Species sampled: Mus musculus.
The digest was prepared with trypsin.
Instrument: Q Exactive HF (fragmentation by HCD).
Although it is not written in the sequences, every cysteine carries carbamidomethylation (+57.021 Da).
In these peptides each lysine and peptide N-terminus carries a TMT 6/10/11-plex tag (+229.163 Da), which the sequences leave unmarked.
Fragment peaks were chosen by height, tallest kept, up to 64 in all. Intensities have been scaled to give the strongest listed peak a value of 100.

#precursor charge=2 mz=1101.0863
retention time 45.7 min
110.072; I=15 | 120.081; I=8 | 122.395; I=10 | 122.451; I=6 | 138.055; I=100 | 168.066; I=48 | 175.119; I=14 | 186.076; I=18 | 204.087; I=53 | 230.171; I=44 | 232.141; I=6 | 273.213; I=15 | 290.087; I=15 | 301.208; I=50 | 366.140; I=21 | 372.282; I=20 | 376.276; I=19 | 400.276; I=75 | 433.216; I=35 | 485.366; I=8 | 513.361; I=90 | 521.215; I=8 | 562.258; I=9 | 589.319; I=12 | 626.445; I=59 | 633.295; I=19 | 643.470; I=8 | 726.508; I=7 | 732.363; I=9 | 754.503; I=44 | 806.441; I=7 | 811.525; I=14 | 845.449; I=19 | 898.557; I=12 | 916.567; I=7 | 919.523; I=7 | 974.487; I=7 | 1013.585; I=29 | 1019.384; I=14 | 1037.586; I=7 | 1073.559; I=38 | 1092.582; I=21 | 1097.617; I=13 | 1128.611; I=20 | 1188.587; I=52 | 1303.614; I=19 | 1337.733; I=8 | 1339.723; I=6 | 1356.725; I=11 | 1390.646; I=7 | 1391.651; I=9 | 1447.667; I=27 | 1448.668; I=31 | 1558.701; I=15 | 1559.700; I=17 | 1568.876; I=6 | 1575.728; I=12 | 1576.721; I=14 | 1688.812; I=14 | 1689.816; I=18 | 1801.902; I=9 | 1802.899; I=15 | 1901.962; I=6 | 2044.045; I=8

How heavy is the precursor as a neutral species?
2200.158 Da, calculated as (m/z − 1.00728) × 2.

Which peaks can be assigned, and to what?
175.119 y1 +R, 433.216 y4 +GNS, 562.258 y5 +E, 633.295 y6 +A, 732.363 y7 +V, 845.449 y8 +L, 974.487 y9 +E, 1073.559 y10 +V, 1188.587 y11 +D, 1303.614 y12 +N[+0.9840], 1390.646 y13 +S, 1447.667 y14 +G, 1575.728 y15 +Q, 1688.812 y16 +L, 1801.902 y17 +L, 301.208 b1 +A, 400.276 b2 +V, 513.361 b3 +L, 626.445 b4 +L, 754.503 b5 +Q, 811.525 b6 +G, 898.557 b7 +S, 1013.585 b8 +N[+0.9840], 1128.611 b9 +D, 1356.725 b11 +VE, 1568.876 b13 +LV, 1558.701 y15-NH3, 273.213 a1, 372.282 a2, 485.366 a3, 726.508 a5, 1092.582 precursor-NH3^2+, 230.171 intact tag, 1391.651 y13 M+1, 1448.668 y14 M+1, 1559.700 y15-NH3 M+1, 1576.721 y15 M+1, 1689.816 y16 M+1, 1802.899 y17 M+1

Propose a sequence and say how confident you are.
AVLLQGSN[+0.9840]DVELVAEGNSR
Probability: 99%